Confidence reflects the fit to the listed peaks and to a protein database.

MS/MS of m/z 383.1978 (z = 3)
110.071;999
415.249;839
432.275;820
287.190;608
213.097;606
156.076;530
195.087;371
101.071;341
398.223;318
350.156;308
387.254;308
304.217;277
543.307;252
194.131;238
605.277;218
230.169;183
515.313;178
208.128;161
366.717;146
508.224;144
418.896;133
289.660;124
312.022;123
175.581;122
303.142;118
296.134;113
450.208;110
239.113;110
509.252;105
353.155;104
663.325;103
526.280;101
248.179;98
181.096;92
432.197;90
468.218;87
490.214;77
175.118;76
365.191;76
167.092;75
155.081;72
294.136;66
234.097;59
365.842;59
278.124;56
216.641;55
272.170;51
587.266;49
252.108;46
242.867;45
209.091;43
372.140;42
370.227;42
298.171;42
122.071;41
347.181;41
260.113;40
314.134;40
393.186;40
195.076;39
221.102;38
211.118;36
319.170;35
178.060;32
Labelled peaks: {"y1+": 156.076, "y2+": 213.097, "y3+": 350.156, "y3++": 175.581, "y5+": 508.224, "y6+": 605.277, "y6++": 303.142, "b1+": 287.190, "b2+": 415.249, "b3+": 543.307, "y2-H2O+": 195.087, "y5-H2O+": 490.214, "y6-H2O+": 587.266, "y6-H2O++": 294.136, "b2-NH3+": 398.223, "b3-NH3+": 526.280, "a2+": 387.254, "a3+": 515.313, "int. PG": 155.081, "int. TH-CO": 211.118, "int. TH-H2O": 221.102, "int. TH": 239.113, "int. GTH-H2O": 278.124, "int. GTH": 296.134, "int. GTHG": 353.155, "int. PGTH": 393.186, "int. PGTHG": 450.208, "Imm-Q": 101.071, "Imm-H": 110.071, "cleaved tag": 230.169}
Match: [TMT6plex]-GQQPGTHGH (confidence 99%)
Modified residues: a TMT 6/10/11-plex tag on the N-terminus
Theoretical neutral mass: 1146.5733 Da
Intensity explained: 67%
Cleavages seen: 7 of 8
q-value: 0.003
Protein match: Protein DD3-3 (NEMVEDRAFT_v1g239646, A7RNS1)
Location: 479-487
Protein's organism: Nematostella vectensis
Neutral mass: 1146.572 Da
Residues the ladder does not order: G5-T6

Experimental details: Origin (species): Nematostella vectensis. Conditions of this sample: material: decellularized mesoglea (extracellular matrix). The digestion used trypsin. MS/MS acquired on Q Exactive.